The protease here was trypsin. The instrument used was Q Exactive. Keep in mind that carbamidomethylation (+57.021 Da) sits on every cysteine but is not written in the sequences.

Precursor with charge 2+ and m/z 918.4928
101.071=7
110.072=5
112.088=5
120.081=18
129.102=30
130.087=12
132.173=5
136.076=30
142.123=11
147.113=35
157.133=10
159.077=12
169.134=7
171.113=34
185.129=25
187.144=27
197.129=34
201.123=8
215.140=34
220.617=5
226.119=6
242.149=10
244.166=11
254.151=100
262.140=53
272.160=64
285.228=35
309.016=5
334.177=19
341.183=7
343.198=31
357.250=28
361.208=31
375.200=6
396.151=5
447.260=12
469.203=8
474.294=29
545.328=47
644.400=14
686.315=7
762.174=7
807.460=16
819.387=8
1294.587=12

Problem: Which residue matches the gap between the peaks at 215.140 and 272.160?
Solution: The gap comes to 57.020. The residue that fits is glycine (G), residue mass 57.021.

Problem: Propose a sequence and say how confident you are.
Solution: ITGLASDGNTVYVAIVDK, near certain

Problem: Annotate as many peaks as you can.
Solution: 129.102 = y1-H2O+; 130.087 = y1-NH3+; 136.076 = imm. Y; 147.113 = y1+; 157.133 = LA-CO internal; 159.077 = TG internal; 171.113 = GL internal; 185.129 = LA internal; 187.144 = a2+; 197.129 = b2-H2O+; 201.123 = TV internal; 215.140 = b2+; 242.149 = GLA internal; 244.166 = a3+; 254.151 = b3-H2O+; 262.140 = y2+; 272.160 = b3+; 334.177 = YVA internal; 343.198 = y3-H2O+; 361.208 = y3+; 447.260 = YVAI internal; 474.294 = y4+; 545.328 = y5+; 644.400 = y6+; 807.460 = y7+

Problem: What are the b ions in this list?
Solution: b2 and b3.

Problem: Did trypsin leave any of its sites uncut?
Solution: No missed sites.

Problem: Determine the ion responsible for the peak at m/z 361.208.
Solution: The signal at m/z 361.208 corresponds to y3+, namely the last 3 residues (VDK), charge 1+.